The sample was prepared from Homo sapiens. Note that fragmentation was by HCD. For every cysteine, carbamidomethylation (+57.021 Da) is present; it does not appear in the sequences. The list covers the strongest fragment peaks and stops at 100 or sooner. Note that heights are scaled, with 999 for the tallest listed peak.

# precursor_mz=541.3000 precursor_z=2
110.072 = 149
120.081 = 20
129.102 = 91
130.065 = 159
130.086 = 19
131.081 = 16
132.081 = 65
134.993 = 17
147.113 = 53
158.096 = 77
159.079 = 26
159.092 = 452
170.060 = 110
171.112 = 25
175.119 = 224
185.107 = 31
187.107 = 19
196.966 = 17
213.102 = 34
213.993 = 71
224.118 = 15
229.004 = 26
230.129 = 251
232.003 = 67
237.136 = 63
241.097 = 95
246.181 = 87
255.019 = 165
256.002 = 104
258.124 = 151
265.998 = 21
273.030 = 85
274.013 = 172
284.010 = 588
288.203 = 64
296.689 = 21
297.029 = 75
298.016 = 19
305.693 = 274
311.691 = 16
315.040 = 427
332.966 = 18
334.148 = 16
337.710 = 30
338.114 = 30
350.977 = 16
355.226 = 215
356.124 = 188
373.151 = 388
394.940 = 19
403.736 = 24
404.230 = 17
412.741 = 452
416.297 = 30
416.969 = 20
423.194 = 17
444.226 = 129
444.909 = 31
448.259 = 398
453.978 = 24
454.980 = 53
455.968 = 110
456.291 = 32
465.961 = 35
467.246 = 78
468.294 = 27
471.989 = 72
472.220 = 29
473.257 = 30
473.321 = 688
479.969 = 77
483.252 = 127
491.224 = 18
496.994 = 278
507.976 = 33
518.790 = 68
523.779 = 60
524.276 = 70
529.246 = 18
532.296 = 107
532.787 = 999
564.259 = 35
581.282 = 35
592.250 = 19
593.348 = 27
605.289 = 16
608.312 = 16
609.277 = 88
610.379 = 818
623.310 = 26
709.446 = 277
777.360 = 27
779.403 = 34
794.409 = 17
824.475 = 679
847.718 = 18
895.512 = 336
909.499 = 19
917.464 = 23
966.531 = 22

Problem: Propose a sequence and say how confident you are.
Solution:
1. WADVHGKLR (almost certain)

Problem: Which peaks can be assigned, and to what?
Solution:
110.072: imm H
159.092: imm W
175.119: y1
230.129: a2
237.136: int VH
258.124: b2
288.203: y2
305.693: y5 2+
355.226: y6 2+
373.151: b3
403.736: y7-H2O 2+
404.230: y7-NH3 2+
412.741: y7 2+
416.297: y3
444.226: a4
448.259: y8 2+
456.291: y4-NH3
472.220: b4
473.321: y4
532.296: parent-H2O 2+
532.787: parent-NH3 2+
581.282: a5
593.348: y5-NH3
609.277: b5
610.379: y5
709.446: y6
824.475: y7
895.512: y8

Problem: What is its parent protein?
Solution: T-complex protein 10A homolog 1 (TCP10L, Q8TDR4), residues 68 to 76.